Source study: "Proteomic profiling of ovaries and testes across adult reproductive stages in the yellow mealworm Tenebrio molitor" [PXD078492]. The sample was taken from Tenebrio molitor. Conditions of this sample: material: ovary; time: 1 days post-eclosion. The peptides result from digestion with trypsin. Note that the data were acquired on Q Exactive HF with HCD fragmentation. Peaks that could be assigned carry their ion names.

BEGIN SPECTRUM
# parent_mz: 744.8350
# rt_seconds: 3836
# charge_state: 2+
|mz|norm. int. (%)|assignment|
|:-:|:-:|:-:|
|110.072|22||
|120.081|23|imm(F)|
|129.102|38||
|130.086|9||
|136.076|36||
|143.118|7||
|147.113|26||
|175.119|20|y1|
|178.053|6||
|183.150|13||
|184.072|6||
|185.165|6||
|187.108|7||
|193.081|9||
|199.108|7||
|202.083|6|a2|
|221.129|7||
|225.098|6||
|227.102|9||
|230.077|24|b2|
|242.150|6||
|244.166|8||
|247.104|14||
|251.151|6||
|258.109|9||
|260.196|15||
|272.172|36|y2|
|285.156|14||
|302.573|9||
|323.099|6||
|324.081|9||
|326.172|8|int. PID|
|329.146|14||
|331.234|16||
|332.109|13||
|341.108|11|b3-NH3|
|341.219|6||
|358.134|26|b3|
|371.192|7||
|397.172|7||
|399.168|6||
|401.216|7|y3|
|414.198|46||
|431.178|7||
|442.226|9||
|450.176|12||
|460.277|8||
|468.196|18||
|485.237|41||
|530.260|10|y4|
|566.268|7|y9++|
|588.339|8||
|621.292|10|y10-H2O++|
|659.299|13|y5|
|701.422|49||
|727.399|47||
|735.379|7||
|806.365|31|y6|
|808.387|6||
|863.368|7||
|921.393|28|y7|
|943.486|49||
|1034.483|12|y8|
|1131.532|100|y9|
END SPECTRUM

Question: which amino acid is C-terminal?
Arginine, symbol R.

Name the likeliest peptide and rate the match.
  NDQPIDFEEEPR (high)

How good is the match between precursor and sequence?
The mass error is +1.7 ppm, as the calculated m/z is 744.8337.

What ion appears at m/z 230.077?
The ion b2 gives the peak at m/z 230.077; it corresponds to the first 2 residues (ND), charge 1+.